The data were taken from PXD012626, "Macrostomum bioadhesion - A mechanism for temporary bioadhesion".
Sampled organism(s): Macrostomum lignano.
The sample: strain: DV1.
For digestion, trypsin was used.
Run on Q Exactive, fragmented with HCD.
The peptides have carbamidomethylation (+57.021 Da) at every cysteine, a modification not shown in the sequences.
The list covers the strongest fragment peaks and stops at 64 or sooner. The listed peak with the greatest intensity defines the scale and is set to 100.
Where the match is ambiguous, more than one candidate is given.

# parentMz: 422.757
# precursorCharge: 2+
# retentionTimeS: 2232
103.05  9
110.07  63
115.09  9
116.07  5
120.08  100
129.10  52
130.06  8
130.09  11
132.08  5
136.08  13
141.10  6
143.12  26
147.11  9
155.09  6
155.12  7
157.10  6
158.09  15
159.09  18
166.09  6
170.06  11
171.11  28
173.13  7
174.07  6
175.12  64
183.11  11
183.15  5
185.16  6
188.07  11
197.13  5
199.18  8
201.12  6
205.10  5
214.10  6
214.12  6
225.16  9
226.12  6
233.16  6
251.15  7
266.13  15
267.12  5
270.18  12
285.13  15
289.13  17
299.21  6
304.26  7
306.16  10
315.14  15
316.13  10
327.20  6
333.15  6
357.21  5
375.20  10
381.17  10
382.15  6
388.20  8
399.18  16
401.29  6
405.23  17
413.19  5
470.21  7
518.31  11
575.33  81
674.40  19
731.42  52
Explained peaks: 175.12 y1; 306.16 y2; 405.23 y3; 518.31 y4; 575.33 y5; 674.40 y6; 731.42 y7; 171.11 b2; 270.18 b3; 327.20 b4; 158.09 y1-NH3; 289.13 y2-NH3; 388.20 y3-NH3; 251.15 y4-NH3++; 143.12 a2; 299.21 a4; 214.12 internal-GVG
Putative IDs:
1. LGVGLVMR - 99%
Molecular formula: C37H69N11O9S; Monoisotopic mass: 843.5000 Da; Explained intensity: 40%; Backbone bonds with an ion: 7 of 7; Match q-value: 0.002; Specificity: one end was not made by the enzyme